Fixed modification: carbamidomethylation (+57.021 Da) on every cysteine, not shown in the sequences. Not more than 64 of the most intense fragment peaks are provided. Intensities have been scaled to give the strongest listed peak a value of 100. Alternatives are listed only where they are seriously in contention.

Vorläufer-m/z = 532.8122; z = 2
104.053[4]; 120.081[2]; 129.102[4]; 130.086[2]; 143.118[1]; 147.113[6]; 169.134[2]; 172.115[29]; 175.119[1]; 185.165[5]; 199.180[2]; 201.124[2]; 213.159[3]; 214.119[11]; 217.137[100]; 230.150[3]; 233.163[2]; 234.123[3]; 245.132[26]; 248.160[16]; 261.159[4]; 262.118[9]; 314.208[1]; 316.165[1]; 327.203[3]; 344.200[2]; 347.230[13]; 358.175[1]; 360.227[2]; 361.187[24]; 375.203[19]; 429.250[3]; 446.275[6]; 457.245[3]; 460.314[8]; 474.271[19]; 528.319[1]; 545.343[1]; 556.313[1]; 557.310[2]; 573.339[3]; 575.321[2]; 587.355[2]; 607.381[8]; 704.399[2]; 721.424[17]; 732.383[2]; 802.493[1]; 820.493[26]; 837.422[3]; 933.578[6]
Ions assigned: 147.113: y1 +K, 248.160: y2 +T, 347.230: y3 +V, 460.314: y4 +L, 607.381: y5 +F, 721.424: y6 +N, 820.493: y7 +V, 933.578: y8 +L, 245.132: b2 +ML, 344.200: b3 +V, 129.102: y1-H2O, 130.086: y1-NH3, 230.150: y2-H2O, 704.399: y6-NH3, 217.137: a2, 185.165: int LV-CO, 201.124: int VT, 213.159: int LV, 214.119: int VN, 233.163: int FL-CO, 234.123: int NF-CO, 261.159: int FL, 262.118: int NF, 314.208: int LVT, 327.203: int LVN, 360.227: int FLV, 361.187: int VNF, 375.203: int NFL, 474.271: int LVNF, 104.053: imm(M), 120.081: imm(F)
First choice: MLVNFLVTK (confidence 0.99)
Error: -0.1 ppm
Matched intensity: 84%
Cleavages seen: 8 of 8
Neutral mass: 1063.610 Da

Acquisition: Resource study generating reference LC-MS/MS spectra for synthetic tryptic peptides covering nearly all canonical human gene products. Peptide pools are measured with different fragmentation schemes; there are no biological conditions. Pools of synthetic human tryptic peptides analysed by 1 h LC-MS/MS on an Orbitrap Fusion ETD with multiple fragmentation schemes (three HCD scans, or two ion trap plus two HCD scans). Conditions of this sample: run type: standard. Fragmentation used: HCD. Origin: chemical peptide synthesis.